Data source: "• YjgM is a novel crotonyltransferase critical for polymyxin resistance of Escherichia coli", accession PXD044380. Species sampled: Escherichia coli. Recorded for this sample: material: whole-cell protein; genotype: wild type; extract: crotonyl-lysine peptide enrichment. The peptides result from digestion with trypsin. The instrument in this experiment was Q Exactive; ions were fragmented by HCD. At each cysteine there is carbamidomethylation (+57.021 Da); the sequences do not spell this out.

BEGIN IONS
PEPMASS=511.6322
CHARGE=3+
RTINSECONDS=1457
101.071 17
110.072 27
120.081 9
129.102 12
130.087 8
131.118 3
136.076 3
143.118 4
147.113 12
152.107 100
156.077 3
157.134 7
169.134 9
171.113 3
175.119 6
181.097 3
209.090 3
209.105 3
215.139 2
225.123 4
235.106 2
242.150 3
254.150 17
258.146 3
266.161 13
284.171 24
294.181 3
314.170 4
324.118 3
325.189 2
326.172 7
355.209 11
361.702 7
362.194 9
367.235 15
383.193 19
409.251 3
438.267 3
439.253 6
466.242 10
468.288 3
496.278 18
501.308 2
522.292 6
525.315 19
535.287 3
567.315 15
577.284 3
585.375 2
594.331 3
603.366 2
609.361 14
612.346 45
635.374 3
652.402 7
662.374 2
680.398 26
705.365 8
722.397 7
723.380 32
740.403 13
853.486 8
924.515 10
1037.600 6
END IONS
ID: LGK(+68.03)ELALQSGLAHK
Assignment confidence: confident
Alternative assignments: none
Modifications: crotonylation on K3 | Theoretical neutral mass: 1531.8722 Da | Explained intensity: 65% | Cleavages seen: 12 of 13 | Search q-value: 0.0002 | Protein: Pyruvate kinase I (pykF, P0AD62) | Taxon: Escherichia coli | Observed mass: 1531.875 Da | Residues whose order the peaks leave open: L1-G2
Interpreted peaks:
m/z 147.113: y1
m/z 284.171: y2
m/z 355.209: y3
m/z 468.288: y4
m/z 525.315: y5
m/z 612.346: y6
m/z 740.403: y7
m/z 853.486: y8
m/z 924.515: y9
m/z 1037.600: y10
m/z 171.113: b2
m/z 367.235: b3
m/z 496.278: b4
m/z 609.361: b5
m/z 680.398: b6
m/z 129.102: y1-H2O
m/z 130.087: y1-NH3
m/z 266.161: y2-H2O
m/z 594.331: y6-H2O
m/z 722.397: y7-H2O
m/z 723.380: y7-NH3
m/z 361.702: y7-H2O 2+
m/z 362.194: y7-NH3 2+
m/z 143.118: a2
m/z 652.402: a6
m/z 242.150: internal LQ
m/z 254.150: internal GK(+68.03)
m/z 258.146: internal SGL
m/z 314.170: internal ELA
m/z 326.172: internal K(+68.03)E
m/z 383.193: internal GK(+68.03)E
m/z 439.253: internal K(+68.03)EL
m/z 101.071: Imm-Q
m/z 110.072: Imm-H